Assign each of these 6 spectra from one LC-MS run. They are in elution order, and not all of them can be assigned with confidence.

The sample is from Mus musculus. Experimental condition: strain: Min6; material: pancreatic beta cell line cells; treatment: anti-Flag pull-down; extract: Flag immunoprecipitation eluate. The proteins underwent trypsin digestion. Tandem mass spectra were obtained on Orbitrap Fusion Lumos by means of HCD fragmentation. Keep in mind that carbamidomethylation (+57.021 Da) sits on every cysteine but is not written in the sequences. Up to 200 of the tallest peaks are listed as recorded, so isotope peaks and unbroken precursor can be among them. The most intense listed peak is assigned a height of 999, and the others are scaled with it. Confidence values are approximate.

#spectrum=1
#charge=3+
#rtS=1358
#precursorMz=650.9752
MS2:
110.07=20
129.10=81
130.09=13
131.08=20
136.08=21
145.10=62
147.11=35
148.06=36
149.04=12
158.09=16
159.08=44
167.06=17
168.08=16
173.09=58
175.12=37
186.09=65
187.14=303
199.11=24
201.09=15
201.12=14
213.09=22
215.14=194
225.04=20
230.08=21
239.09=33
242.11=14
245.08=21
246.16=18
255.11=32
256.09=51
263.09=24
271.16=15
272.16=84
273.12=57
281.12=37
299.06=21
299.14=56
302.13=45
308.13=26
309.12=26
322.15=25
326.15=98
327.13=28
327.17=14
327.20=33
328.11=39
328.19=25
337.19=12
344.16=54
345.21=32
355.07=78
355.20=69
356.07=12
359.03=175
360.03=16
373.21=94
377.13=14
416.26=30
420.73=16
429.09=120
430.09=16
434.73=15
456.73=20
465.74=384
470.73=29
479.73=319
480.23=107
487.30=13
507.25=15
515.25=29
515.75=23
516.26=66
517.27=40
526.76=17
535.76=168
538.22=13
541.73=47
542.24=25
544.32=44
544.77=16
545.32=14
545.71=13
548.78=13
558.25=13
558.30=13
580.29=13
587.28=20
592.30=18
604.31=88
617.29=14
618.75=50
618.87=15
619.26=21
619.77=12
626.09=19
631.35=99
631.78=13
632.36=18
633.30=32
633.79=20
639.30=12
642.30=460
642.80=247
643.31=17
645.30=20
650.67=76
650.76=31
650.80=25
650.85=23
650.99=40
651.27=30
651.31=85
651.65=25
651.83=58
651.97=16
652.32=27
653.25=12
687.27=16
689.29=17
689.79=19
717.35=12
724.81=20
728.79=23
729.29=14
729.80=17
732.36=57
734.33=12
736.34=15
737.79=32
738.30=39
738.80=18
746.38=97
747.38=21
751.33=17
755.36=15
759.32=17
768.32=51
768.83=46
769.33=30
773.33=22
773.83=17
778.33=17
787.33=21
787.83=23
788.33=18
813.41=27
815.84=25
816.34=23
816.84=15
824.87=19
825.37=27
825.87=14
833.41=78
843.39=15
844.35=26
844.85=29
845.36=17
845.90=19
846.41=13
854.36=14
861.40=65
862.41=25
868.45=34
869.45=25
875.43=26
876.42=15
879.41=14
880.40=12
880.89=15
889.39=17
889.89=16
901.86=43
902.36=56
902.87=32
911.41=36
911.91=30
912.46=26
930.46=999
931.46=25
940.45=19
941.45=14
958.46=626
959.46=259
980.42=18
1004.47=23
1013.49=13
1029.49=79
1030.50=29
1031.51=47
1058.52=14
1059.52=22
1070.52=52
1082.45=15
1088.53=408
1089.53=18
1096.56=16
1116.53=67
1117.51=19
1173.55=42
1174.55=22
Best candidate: none found

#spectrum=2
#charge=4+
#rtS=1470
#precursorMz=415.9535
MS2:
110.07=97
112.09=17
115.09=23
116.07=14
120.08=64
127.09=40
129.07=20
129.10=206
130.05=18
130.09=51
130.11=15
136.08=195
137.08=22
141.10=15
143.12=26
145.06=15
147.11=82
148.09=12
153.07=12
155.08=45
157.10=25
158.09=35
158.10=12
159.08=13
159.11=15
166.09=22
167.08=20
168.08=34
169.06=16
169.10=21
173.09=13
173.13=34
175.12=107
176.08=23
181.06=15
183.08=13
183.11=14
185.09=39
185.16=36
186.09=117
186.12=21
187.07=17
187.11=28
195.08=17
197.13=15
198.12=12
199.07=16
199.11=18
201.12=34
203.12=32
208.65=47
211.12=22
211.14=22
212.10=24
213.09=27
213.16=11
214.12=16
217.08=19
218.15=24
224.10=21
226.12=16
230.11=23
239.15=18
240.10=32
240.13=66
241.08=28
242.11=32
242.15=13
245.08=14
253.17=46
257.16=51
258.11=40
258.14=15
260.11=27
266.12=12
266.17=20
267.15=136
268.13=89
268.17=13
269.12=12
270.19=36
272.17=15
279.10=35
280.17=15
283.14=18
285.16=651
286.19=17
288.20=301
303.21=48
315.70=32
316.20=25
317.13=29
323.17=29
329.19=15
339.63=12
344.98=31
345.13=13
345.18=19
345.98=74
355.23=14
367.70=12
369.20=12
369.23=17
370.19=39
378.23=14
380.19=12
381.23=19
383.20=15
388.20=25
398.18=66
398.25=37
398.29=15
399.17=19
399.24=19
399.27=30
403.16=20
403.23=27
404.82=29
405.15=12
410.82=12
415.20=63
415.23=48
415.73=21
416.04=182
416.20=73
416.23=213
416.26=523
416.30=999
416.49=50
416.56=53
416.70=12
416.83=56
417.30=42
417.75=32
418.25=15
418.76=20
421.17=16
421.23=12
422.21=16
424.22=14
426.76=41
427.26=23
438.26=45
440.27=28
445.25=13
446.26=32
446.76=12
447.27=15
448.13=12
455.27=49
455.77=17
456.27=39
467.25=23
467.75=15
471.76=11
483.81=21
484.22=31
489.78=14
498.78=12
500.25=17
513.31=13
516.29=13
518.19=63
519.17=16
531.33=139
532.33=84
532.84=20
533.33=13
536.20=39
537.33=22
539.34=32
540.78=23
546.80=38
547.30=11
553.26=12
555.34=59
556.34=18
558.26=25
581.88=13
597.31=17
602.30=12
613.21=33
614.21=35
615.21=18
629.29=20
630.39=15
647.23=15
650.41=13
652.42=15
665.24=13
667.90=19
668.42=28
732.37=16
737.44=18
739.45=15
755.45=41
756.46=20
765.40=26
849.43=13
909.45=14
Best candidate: QEYDESGPSIVH[Oxidation]RK (about even, 60%)
Peaks accounted for: 147.11: y1, 303.21: y2, 555.34: y4, 668.42: y5, 755.45: y6, 378.23: y6²⁺, 426.76: y7²⁺, 455.27: y8²⁺, 498.78: y9²⁺, 258.11: b2, 421.17: b3, 536.20: b4, 665.24: b5, 129.10: y1-H2O, 130.09: y1-NH3, 286.19: y2-NH3, 438.26: y3-H2O, 537.33: y4-H2O, 737.44: y6-H2O, 369.23: y6-H2O²⁺, 417.75: y7-H2O²⁺, 446.26: y8-H2O²⁺, 489.78: y9-H2O²⁺, 240.10: b2-H2O, 241.08: b2-NH3, 403.16: b3-H2O, 518.19: b4-H2O, 519.17: b4-NH3, 647.23: b5-H2O, 230.11: a2, 224.10: SGP-H2O internal, 242.11: SGP internal, 110.07: immonium H, 112.09: immonium R-NH3, 136.08: immonium Y, 130.11: y1-H2O M+1, 137.08: immonium Y M+1, 418.25: y7-H2O²⁺ M+1, 427.26: y7²⁺ M+1, 446.76: y8-H2O²⁺ M+1, 455.77: y8²⁺ M+1, 556.34: y4 M+1, 756.46: y6 M+1

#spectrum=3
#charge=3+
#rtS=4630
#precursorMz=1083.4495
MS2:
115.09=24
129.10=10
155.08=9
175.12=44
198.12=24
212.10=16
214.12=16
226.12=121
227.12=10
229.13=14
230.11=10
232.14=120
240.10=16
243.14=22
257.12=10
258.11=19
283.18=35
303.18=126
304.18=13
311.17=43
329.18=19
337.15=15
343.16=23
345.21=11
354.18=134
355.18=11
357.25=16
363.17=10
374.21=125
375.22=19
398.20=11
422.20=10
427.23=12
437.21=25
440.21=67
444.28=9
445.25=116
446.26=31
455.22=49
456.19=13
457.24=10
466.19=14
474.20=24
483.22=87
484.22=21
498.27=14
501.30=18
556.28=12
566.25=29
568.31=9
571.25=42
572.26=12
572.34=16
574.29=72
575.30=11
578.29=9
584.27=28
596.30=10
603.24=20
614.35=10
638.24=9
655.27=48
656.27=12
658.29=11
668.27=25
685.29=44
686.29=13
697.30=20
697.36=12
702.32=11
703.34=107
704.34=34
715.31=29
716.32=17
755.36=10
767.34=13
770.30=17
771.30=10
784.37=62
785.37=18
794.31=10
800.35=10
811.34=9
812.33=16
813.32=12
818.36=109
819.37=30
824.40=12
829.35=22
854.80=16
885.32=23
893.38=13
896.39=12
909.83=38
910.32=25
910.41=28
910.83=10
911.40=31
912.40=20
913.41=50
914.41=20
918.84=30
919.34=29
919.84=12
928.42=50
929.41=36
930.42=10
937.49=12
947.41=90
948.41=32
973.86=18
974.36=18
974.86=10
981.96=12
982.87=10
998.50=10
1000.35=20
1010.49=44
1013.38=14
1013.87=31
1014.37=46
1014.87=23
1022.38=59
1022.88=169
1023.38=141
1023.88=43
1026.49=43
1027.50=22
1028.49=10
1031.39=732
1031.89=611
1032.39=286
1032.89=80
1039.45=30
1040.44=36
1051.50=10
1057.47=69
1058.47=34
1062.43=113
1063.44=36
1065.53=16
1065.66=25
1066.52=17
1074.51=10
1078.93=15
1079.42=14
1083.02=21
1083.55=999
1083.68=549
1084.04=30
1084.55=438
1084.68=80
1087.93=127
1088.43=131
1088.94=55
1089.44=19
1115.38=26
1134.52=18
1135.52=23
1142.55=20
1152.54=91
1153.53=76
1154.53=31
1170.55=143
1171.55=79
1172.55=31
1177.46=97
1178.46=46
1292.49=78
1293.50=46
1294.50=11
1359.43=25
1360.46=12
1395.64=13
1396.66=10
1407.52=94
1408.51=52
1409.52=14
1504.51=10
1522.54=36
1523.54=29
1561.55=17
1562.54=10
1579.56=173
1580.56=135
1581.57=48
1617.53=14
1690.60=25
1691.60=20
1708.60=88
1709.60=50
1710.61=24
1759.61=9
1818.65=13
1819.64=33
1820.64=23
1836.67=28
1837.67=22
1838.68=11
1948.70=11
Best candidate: GSPGGVEMNVELP[Oxidation]QQEGDDDDDEDEEAAAGR isolated at M+1 (highly likely, 90%)
Formula: C127H195N37O61S
Protein: BLOC-1-related complex subunit 6 (Borcs6, Q9D6W8)
Stretches of unproven order: G1-V6
Peaks accounted for: 175.12: y1, 232.14: y2, 303.18: y3, 374.21: y4, 445.25: y5, 574.29: y6, 703.34: y7, 818.36: y8, 947.41: y9, 474.20: y9²⁺, 1062.43: y10, 1177.46: y11, 1292.49: y12, 1407.52: y13, 1522.54: y14, 1579.56: y15, 1708.60: y16, 854.80: y16²⁺, 1836.67: y17, 918.84: y17²⁺, 982.87: y18²⁺, 455.22: b6, 584.27: b7, 715.31: b8, 829.35: b9, 928.42: b10, 1057.47: b11, 1170.55: b12, 556.28: y6-H2O, 800.35: y8-H2O, 638.24: y12-NH3²⁺, 1561.55: y15-H2O, 1690.60: y16-H2O, 1818.65: y17-H2O, 1819.64: y17-NH3, 909.83: y17-H2O²⁺, 910.32: y17-NH3²⁺, 973.86: y18-H2O²⁺, 437.21: b6-H2O, 566.25: b7-H2O, 697.30: b8-H2O, 811.34: b9-H2O, 812.33: b9-NH3, 910.41: b10-H2O, 1039.45: b11-H2O, 1040.44: b11-NH3, 1152.54: b12-H2O, 214.12: a3, 427.23: a6, 1142.55: a12, 155.08: PG internal, 212.10: PGG internal, 229.13: QQ-CO internal, 230.11: QE-CO internal, 240.10: QE-H2O internal, 257.12: QQ internal, 258.11: QE internal, 311.17: PGGV internal, 343.16: NVE internal, 440.21: PGGVE internal, 571.25: PGGVEM internal, 304.18: y3 M+1, 375.22: y4 M+1, 446.26: y5 M+1, 572.26: PGGVEM internal M+1, 575.30: y6 M+1, 704.34: y7 M+1, 819.37: y8 M+1, 910.83: y17-NH3²⁺ M+1, 919.34: y17²⁺ M+1, 919.84: y17²⁺ M+2, 929.41: b10 M+1, 930.42: b10 M+2, 948.41: y9 M+1, 974.36: y18-H2O²⁺ M+1, 974.86: y18-H2O²⁺ M+2, 1058.47: b11 M+1, 1063.44: y10 M+1, 1171.55: b12 M+1, 1172.55: b12 M+2, 1178.46: y11 M+1, 1293.50: y12 M+1, 1294.50: y12 M+2, 1408.51: y13 M+1, 1409.52: y13 M+2, 1523.54: y14 M+1, 1580.56: y15 M+1, 1581.57: y15 M+2, 1691.60: y16-H2O M+1, 1709.60: y16 M+1, 1710.61: y16 M+2, 1820.64: y17-NH3 M+1, 1837.67: y17 M+1, 1838.68: y17 M+2

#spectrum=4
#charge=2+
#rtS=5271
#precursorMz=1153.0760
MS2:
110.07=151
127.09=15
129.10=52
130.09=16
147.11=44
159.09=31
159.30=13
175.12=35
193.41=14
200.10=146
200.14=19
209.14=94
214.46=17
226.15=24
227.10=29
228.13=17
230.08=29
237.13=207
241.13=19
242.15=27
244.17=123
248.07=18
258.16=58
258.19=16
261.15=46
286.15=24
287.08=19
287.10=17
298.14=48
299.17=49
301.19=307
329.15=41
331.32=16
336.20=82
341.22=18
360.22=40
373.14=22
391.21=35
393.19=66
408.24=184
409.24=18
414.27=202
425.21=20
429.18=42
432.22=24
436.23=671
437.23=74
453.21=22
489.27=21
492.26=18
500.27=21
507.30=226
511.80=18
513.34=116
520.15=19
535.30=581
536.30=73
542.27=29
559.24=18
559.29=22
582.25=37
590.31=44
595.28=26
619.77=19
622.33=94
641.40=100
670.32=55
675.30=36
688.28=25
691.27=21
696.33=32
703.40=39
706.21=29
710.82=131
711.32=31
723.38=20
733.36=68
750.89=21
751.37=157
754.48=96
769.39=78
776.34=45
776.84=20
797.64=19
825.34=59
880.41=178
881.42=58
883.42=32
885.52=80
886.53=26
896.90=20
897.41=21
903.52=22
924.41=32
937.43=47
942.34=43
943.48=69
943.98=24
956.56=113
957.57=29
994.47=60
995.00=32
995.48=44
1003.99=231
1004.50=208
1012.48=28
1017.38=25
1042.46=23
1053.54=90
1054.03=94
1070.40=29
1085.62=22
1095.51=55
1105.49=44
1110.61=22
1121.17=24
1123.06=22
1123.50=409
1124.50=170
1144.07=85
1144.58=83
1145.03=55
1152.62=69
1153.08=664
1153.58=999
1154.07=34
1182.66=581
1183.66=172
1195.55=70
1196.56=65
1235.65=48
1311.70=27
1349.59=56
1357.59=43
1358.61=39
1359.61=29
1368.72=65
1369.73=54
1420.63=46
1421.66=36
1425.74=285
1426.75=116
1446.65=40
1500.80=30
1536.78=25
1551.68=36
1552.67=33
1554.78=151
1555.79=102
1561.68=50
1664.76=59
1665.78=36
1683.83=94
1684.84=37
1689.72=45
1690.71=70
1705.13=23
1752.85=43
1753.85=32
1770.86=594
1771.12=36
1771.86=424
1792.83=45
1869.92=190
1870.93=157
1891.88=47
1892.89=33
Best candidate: AQVHVSEEGGEPEAMLQVLGPK (almost certain, 99%)
Formula: C99H161N27O34S
Protein: Gelsolin (Gsn, P13020)
Stretches of unproven order: A1-Q2, P12-E13
Peaks accounted for: 147.11: y1, 244.17: y2, 301.19: y3, 414.27: y4, 513.34: y5, 641.40: y6, 754.48: y7, 885.52: y8, 956.56: y9, 1182.66: y11, 1311.70: y12, 1368.72: y13, 1425.74: y14, 1554.78: y15, 1683.83: y16, 1770.86: y17, 1869.92: y18, 1003.99: y19²⁺, 1053.54: y20²⁺, 200.10: b2, 299.17: b3, 436.23: b4, 535.30: b5, 622.33: b6, 751.37: b7, 880.41: b8, 937.43: b9, 994.47: b10, 1123.50: b11, 1349.59: b13, 675.30: b13²⁺, 1420.63: b14, 710.82: b14²⁺, 1551.68: b15, 776.34: b15²⁺, 1664.76: b16, 1792.83: b17, 1891.88: b18, 129.10: y1-H2O, 130.09: y1-NH3, 226.15: y2-H2O, 1536.78: y15-H2O, 1752.85: y17-H2O, 995.00: y19-H2O²⁺, 733.36: b7-H2O, 1105.49: b11-H2O, 408.24: a4, 507.30: a5, 723.38: a7, 1095.51: a11, 1144.07: p-H2O²⁺, 1153.08: p²⁺, 200.14: QV-CO internal, 209.14: VH-CO internal, 227.10: EP internal, 228.13: QV internal, 237.13: VH internal, 242.15: LQ internal, 298.14: PEA internal, 336.20: VHV internal, 341.22: LQV internal, 373.14: EEGG internal, 429.18: PEAM internal, 453.21: HVSE internal, 542.27: PEAML internal, 670.32: PEAMLQ internal, 110.07: immonium H, 409.24: a4 M+1, 437.23: b4 M+1, 536.30: b5 M+1, 711.32: b14²⁺ M+1, 776.84: b15²⁺ M+1, 881.42: b8 M+1, 886.53: y8 M+1, 957.57: y9 M+1, 995.48: b10 M+1, 1004.50: y19²⁺ M+1, 1054.03: y20²⁺ M+1, 1124.50: b11 M+1, 1144.58: p-H2O²⁺ M+1, 1153.58: p²⁺ M+1, 1154.07: p²⁺ M+2, 1183.66: y11 M+1, 1369.73: y13 M+1, 1426.75: y14 M+1, 1552.67: b15 M+1, 1555.79: y15 M+1, 1665.78: b16 M+1, 1684.84: y16 M+1, 1753.85: y17-H2O M+1, 1771.86: y17 M+1, 1870.93: y18 M+1, 1892.89: b18 M+1

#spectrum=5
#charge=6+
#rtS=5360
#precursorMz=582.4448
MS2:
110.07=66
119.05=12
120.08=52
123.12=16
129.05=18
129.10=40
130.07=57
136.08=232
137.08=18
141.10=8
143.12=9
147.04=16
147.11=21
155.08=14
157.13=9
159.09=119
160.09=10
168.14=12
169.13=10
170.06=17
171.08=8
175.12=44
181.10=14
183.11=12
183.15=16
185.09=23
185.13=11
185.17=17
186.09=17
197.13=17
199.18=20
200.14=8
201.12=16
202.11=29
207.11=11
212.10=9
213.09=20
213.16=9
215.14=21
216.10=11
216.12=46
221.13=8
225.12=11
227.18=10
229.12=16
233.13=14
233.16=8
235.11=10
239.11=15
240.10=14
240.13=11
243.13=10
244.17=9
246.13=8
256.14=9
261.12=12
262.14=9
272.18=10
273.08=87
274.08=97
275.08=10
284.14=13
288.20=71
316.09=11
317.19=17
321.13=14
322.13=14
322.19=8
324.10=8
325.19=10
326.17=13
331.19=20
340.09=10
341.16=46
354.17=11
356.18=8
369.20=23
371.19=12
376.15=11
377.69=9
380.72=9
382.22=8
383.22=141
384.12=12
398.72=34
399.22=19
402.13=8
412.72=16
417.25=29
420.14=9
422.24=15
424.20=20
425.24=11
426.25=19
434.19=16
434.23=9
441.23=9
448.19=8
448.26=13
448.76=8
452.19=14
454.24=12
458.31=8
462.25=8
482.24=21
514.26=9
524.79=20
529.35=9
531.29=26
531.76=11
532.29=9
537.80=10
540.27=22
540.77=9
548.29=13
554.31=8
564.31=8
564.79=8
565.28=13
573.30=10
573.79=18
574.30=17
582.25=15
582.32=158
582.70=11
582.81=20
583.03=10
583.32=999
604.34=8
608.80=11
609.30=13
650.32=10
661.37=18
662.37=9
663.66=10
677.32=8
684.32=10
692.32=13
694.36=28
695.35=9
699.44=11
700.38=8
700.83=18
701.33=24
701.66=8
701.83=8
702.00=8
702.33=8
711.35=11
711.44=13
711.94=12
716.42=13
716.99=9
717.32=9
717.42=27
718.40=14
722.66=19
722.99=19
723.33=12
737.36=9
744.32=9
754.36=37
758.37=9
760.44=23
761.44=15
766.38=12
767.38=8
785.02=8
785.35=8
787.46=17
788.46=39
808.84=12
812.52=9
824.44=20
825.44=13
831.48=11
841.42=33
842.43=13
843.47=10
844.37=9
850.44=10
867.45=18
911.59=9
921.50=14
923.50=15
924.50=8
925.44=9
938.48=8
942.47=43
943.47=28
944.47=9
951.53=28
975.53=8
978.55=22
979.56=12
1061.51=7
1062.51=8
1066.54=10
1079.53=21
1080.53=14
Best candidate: YPIEHGIITNWDDM[Oxidation]EKIW[Oxidation]HHTFYNELR (about even, 55%) or YPIEHGIITNW[Oxidation]DDMEKIW[Oxidation]HHTFYNELR (less likely, 10%)
The site of the modification is ambiguous.
Peaks accounted for, taking the likeliest candidate: 175.12: y1, 288.20: y2, 417.25: y3, 531.29: y4, 694.36: y5, 841.42: y6, 942.47: y7, 1079.53: y8, 540.27: y8²⁺, 608.80: y9²⁺, 766.38: y11²⁺, 684.32: y15³⁺, 722.66: y16³⁺, 261.12: b2, 923.50: b8, 462.25: b8²⁺, 514.26: y4-NH3, 677.32: y5-NH3, 925.44: y7-NH3, 1061.51: y8-H2O, 1062.51: y8-NH3, 700.83: y10-H2O²⁺, 711.35: b12-H2O²⁺, 233.13: a2, 573.30: EKIW[Oxidation] internal, 110.07: immonium H, 120.08: immonium F, 136.08: immonium Y, 159.09: immonium W, 137.08: immonium Y M+1, 160.09: immonium W M+1, 540.77: y8²⁺ M+1, 609.30: y9²⁺ M+1, 701.33: y10-H2O²⁺ M+1, 701.83: y10-H2O²⁺ M+2, 702.33: y10-H2O²⁺ M+3, 722.99: y16³⁺ M+1, 723.33: y16³⁺ M+2, 842.43: y6 M+1, 924.50: b8 M+1, 943.47: y7 M+1, 944.47: y7 M+2, 1080.53: y8 M+1

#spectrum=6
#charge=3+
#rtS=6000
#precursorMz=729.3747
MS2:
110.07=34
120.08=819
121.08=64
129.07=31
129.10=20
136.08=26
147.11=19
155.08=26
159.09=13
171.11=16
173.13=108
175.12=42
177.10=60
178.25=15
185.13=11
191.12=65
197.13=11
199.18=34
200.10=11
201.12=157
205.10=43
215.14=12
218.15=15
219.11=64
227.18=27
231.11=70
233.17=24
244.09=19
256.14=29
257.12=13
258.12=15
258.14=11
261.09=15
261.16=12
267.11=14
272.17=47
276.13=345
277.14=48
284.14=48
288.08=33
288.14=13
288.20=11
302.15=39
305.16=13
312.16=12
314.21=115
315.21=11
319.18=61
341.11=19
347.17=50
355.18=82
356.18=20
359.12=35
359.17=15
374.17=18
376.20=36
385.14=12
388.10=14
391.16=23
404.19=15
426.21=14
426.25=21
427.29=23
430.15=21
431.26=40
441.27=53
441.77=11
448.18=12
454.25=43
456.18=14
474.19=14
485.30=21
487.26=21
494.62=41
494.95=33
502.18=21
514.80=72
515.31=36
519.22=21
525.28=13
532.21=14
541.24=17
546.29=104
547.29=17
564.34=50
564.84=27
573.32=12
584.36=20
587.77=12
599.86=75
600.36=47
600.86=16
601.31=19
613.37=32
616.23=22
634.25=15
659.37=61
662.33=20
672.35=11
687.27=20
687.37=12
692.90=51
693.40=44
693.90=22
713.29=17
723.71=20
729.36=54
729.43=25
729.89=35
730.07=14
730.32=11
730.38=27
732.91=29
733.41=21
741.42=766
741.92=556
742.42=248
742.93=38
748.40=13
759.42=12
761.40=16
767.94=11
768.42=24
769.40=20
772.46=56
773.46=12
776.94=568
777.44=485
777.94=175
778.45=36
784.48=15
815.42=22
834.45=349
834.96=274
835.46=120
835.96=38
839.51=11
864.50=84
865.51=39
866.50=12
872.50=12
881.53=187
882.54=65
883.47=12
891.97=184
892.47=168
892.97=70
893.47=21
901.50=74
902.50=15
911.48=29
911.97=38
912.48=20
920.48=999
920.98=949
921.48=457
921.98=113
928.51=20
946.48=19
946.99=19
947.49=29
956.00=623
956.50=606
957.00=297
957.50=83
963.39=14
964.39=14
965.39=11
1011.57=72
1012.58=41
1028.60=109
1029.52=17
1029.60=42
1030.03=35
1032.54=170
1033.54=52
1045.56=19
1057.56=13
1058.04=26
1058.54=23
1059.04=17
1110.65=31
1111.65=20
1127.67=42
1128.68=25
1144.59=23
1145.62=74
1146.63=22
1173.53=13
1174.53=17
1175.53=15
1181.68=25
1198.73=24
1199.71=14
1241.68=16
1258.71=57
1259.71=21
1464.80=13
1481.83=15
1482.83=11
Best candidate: AGFAGDDAPWAVFPSIVGRPR (more likely than not, 75%)
Peaks accounted for: 175.12: y1, 272.17: y2, 485.30: y4, 584.36: y5, 784.48: y7, 881.53: y8, 441.27: y8²⁺, 1028.60: y9, 514.80: y9²⁺, 1127.67: y10, 564.34: y10²⁺, 599.86: y11²⁺, 692.90: y12²⁺, 1481.83: y13, 741.42: y13²⁺, 776.94: y14²⁺, 834.45: y15²⁺, 891.97: y16²⁺, 920.48: y17²⁺, 956.00: y18²⁺, 1058.04: y20²⁺, 129.07: b2, 276.13: b3, 347.17: b4, 404.19: b5, 519.22: b6, 634.25: b7, 864.50: y8-NH3, 1011.57: y9-NH3, 1110.65: y10-NH3, 1181.68: y11-NH3, 1464.80: y13-NH3, 732.91: y13-NH3²⁺, 767.94: y14-H2O²⁺, 911.48: y17-H2O²⁺, 911.97: y17-NH3²⁺, 947.49: y18-NH3²⁺, 258.12: b3-H2O, 616.23: b7-H2O, 687.27: b8-H2O, 319.18: a4, 376.20: a5, 723.71: p-NH3³⁺, 171.11: AV internal, 173.13: SI-CO internal, 177.10: GF-CO internal, 191.12: FA-CO internal, 201.12: SI internal, 205.10: GF internal, 219.11: FA internal, 244.09: AGD internal, 256.14: PW-CO internal, 284.14: PW internal, 288.08: GDD internal, 355.18: APW internal, 359.12: AGDD internal, 391.16: FAGD internal, 426.21: APWA internal, 454.25: PWAV internal, 601.31: PWAVF internal, 120.08: immonium F, 159.09: immonium W, 121.08: immonium F M+1, 277.14: b3 M+1, 356.18: APW internal M+1, 441.77: y8²⁺ M+1, 515.31: y9²⁺ M+1, 564.84: y10²⁺ M+1, 600.36: y11²⁺ M+1, 600.86: y11²⁺ M+2, 693.40: y12²⁺ M+1, 693.90: y12²⁺ M+2, 733.41: y13-NH3²⁺ M+1, 741.92: y13²⁺ M+1, 742.42: y13²⁺ M+2, 742.93: y13²⁺ M+3, 777.44: y14²⁺ M+1, 777.94: y14²⁺ M+2, 778.45: y14²⁺ M+3, 834.96: y15²⁺ M+1, 835.46: y15²⁺ M+2, 835.96: y15²⁺ M+3, 865.51: y8-NH3 M+1, 882.54: y8 M+1, 892.47: y16²⁺ M+1, 892.97: y16²⁺ M+2, 893.47: y16²⁺ M+3, 912.48: y17-NH3²⁺ M+1, 920.98: y17²⁺ M+1, 921.48: y17²⁺ M+2, 921.98: y17²⁺ M+3, 956.50: y18²⁺ M+1, 957.00: y18²⁺ M+2, 957.50: y18²⁺ M+3, 1012.58: y9-NH3 M+1, 1029.60: y9 M+1, 1058.54: y20²⁺ M+1, 1059.04: y20²⁺ M+2, 1111.65: y10-NH3 M+1, 1128.68: y10 M+1, 1482.83: y13 M+1